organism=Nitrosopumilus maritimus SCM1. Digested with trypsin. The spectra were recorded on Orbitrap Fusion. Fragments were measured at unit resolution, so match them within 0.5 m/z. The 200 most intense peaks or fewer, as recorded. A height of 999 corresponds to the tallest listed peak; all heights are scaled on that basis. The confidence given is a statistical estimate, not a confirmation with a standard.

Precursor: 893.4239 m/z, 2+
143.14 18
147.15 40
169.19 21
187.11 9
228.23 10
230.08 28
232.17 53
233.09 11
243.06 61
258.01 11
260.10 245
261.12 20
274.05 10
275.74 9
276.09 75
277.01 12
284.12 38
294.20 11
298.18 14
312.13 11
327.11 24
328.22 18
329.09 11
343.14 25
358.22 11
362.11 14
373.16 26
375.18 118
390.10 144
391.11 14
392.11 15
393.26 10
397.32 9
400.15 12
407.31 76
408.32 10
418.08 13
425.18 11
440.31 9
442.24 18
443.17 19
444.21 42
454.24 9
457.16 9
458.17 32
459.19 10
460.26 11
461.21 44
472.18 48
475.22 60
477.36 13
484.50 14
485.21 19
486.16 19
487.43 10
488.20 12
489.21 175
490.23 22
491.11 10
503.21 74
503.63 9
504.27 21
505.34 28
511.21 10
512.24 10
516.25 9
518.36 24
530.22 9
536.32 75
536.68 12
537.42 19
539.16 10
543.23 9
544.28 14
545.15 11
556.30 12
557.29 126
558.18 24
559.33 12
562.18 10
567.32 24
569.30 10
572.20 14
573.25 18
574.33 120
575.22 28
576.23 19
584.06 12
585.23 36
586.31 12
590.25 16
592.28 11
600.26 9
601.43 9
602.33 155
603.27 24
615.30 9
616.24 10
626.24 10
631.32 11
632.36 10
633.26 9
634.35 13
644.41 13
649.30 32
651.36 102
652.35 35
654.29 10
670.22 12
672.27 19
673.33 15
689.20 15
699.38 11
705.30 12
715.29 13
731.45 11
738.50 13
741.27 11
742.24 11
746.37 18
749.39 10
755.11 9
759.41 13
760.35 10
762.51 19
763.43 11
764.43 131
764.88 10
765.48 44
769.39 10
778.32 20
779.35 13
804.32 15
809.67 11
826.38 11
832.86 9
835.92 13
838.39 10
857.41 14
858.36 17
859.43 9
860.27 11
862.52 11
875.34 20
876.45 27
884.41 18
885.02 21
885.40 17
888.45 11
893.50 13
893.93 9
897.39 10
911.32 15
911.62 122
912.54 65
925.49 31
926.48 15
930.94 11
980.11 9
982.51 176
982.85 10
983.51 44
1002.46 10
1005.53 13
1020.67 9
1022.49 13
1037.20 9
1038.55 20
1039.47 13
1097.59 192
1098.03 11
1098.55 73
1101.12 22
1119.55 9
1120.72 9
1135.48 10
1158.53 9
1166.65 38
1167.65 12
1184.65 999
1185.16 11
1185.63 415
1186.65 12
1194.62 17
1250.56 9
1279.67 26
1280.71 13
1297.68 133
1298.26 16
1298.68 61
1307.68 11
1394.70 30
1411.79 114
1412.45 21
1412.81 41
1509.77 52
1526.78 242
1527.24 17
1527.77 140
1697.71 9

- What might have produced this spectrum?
  VC[+57.0215]DNISDAFLDEFLK [near certain, 99%]

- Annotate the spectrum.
  1184.65: y10, 260.10: b2, 1526.78: y13, 1097.59: y9, 982.51: y8, 489.21: b4, 602.33: b5, 1297.68: y11, 764.43: y6, 911.62: y7, 574.33: a5, 375.18: b3, 1411.79: y12, 651.36: y5, 407.31: y3, 536.32: y4, 912.54: y7+i, 232.17: a2, 472.18: b4-NH3, 461.21: a4, 147.15: y1, 1166.65: y10-H2O, 585.23: b5-NH3, 652.35: y5+i, 649.30: y11(2+), 1394.70: y12-NH3, 1279.67: y11-H2O, 603.27: b5+i, 518.36: y4-H2O, 490.23: b4+i, 875.34: b8, 586.31: b5-NH3+i, 1167.65: y10-H2O+i, 408.32: y3+i

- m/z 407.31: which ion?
  The signal at m/z 407.31 is annotated y3: the last 3 residues (FLK), charge 1+.

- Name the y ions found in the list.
  y1, y3, y4, y5, y6, y7, y8, y9, y10, y11, y12 and y13.

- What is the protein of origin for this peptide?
  Methionine adenosyltransferase (Nmar_0085, A9A124), residues 20 to 34.